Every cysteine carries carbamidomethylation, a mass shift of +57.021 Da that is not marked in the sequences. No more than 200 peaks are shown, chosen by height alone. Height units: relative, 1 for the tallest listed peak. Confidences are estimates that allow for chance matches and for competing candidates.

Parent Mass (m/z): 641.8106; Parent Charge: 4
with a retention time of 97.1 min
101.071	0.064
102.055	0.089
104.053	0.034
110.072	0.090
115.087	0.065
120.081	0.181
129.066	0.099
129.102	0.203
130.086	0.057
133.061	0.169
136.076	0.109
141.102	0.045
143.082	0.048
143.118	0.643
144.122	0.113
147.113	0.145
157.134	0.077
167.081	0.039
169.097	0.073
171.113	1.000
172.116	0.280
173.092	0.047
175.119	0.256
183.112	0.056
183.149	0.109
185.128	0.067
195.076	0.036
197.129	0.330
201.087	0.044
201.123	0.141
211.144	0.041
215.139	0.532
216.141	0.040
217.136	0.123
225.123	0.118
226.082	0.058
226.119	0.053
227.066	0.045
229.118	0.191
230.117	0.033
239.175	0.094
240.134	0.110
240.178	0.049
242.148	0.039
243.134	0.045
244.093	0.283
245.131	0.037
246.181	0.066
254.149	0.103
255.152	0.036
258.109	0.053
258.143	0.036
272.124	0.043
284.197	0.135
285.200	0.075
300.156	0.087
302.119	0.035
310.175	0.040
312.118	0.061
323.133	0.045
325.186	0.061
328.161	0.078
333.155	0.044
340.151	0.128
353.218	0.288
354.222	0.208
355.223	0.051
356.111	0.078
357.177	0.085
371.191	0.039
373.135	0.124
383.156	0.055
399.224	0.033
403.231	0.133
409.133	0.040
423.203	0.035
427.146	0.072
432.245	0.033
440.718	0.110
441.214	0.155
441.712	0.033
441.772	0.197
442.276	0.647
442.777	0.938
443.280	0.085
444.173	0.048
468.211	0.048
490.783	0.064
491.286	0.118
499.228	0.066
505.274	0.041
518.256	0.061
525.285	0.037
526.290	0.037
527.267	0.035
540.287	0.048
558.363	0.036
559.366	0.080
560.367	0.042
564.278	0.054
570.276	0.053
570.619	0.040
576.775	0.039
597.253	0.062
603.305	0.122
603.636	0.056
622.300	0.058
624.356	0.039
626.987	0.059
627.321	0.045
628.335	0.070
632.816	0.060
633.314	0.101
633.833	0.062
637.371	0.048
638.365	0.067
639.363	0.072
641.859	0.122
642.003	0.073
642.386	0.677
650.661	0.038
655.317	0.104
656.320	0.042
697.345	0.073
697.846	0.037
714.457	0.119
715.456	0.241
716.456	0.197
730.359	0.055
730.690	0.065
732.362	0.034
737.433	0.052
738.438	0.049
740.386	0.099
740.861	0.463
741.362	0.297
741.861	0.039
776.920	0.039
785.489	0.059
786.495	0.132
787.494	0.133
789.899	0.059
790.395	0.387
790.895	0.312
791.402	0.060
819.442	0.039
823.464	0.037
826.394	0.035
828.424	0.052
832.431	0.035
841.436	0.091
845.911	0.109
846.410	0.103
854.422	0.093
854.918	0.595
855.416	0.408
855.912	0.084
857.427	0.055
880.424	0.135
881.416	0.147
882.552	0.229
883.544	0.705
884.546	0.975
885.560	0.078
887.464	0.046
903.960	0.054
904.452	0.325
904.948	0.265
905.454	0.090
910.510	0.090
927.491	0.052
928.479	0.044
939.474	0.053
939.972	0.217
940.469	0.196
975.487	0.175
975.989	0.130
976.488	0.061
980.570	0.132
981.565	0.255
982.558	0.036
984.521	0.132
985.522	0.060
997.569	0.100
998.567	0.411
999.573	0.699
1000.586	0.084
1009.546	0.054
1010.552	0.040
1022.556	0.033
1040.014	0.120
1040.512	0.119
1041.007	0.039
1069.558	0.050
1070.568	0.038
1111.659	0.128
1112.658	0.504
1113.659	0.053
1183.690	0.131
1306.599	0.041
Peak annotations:
175.119 → y1+
403.231 → y3+
518.256 → y4+
655.317 → y5+
328.161 → y5++
881.416 → y7+
441.214 → y7++
576.775 → y9++
633.314 → y10++
697.345 → y11++
740.861 → y12++
790.395 → y13++
527.267 → y13+++
854.918 → y14++
570.276 → y14+++
904.452 → y15++
603.305 → y15+++
939.972 → y16++
626.987 → y16+++
975.487 → y17++
650.661 → y17+++
1040.014 → y18++
243.134 → b2+
845.911 → y14-H2O++
225.123 → b2-H2O+
340.151 → b3-H2O+
468.211 → b4-H2O+
597.253 → b5-H2O+
102.055 → a1+
215.139 → a2+
855.416 → precursor+++
242.148 → internal AAV
272.124 → internal EAA
300.156 → internal AVE
357.177 → internal IDQ
371.191 → internal EAAV
373.135 → internal DQE
399.224 → internal AVEV
444.173 → internal DQEA
101.071 → imm(Q)
110.072 → imm(H)
216.141 → a2+ M+1
441.712 → y7++ M+1
603.636 → y15+++ M+1
627.321 → y16+++ M+1
656.320 → y5+ M+1
697.846 → y11++ M+1
741.362 → y12++ M+1
741.861 → y12++ M+2
790.895 → y13++ M+1
791.402 → y13++ M+2
846.410 → y14-H2O++ M+1
904.948 → y15++ M+1
905.454 → y15++ M+2
940.469 → y16++ M+1
975.989 → y17++ M+1
976.488 → y17++ M+2
1040.512 → y18++ M+1
1041.007 → y18++ M+2
Peptide: EIDQEAAVEVSQLRDPQ[Deamidated]HDLDR
Confidence in the match: likely
Could also be: EIDQEAAVEVSQ[Deamidated]LRDPQHDLDR (unlikely)
The site of the modification is ambiguous.
From protein: Cytochrome b-c1 complex subunit Rieske, mitochondrial (Uqcrfs1, Q9CR68); Protein positions: 183-204; Taxon: Mus musculus; Precursor neutral mass: 2563.213 Da

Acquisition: The sample was obtained from Mus musculus. Sample details: genotype: wild type; material: heart; extract: integral membrane fraction (carbonate-extracted); time: adult. Proteins were proteolysed with trypsin.